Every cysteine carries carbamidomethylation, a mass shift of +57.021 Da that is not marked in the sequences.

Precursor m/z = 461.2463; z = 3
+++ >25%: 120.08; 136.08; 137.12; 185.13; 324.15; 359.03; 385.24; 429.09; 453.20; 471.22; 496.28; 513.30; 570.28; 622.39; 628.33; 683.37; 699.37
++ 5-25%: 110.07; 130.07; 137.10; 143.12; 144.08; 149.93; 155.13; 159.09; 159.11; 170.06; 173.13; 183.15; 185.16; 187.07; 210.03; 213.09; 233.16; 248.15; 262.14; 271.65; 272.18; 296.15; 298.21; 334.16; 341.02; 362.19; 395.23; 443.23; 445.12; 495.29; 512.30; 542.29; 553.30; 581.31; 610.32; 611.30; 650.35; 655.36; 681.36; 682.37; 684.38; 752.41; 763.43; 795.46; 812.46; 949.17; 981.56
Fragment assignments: 185.13 y1 +R[+10.0083] | 298.21 y2 +L | 385.24 y3 +S | 513.30 y4 +Q | 628.33 y5 +D | 699.37 y6 +A | 812.46 y7 +L | 324.15 b2 +HW | 471.22 b3 +F | 570.28 b4 +V | 683.37 b5 +L | 495.29 y4-H2O | 496.28 y4-NH3 | 248.15 y4-H2O^2+ | 610.32 y5-H2O | 611.30 y5-NH3 | 681.36 y6-H2O | 453.20 b3-H2O | 296.15 a2 | 542.29 a4 | 187.07 AD internal | 334.16 WF internal | 110.07 immonium H | 120.08 immonium F | 159.09 immonium W
First choice: HWFVLADQSLR[+10.0083]
ID confidence: secure, 99%
Modifications: a heavy SILAC label on R11 | Formula: C58[13C]6H94N14[15N]4O16 | Error: -0.5 ppm | Matched intensity: 61% | Species: Homo sapiens | Order not fixed by the main ion series: H1-W2

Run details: The sample analysed here came from Homo sapiens. Conditions of this sample: strain: PC-3; material: cells; extract: streptavidin pull-down of APEX-biotinylated proteins; silac mix: light empty-vector APEX control and heavy APEX-G3BP1. Protein cleavage by trypsin. The measurements used Orbitrap Fusion Lumos as the mass spectrometer and HCD for fragmentation.